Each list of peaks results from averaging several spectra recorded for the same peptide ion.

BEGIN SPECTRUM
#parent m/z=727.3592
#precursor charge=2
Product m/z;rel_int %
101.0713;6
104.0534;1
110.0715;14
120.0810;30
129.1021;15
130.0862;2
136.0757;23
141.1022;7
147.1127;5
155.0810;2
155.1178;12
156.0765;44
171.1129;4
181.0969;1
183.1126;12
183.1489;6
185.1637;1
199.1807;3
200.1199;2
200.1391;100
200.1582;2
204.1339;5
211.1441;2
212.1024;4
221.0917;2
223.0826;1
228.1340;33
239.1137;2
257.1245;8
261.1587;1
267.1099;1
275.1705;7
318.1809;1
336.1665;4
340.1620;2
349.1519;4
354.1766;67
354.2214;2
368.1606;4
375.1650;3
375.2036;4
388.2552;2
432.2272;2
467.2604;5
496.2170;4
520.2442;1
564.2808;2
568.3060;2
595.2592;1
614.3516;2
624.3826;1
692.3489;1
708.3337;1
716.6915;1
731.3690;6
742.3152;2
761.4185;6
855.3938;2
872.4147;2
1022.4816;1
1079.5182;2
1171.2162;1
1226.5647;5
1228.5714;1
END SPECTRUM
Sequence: NIFGYQYTIPTH (99%)
Mods: none | Chemical formula: C69H96N16O19 | Calculated mass: 1452.7038 Da | Source protein: Tryptophanase (tnaA, P0A853) | Stretches of unproven order: N1-I2, Y5-Q6
Interpreted peaks: 200.14 a2; 354.18 y3; 156.08 y1; 228.13 b2; 120.08 F immonium; 136.08 Y immonium; 110.07 H immonium; 257.12 y2; 101.07 Q immonium; 183.15 IP-CO internal; 731.37 y6; 467.26 y4; 1226.56 y10; 375.20 b3; 336.17 y3-H2O; 496.22 FGYQ internal; 349.15 GYQ internal; 368.16 FGY internal; 568.31 y5; 239.11 y2-H2O; 211.14 IP internal; 221.09 GY internal; 1079.52 y9; 432.23 b4; 318.18 IFG internal; 1022.48 y8; 261.16 IF internal

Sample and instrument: Derived from Escherichia coli. MS2 fragmentation method: HCD.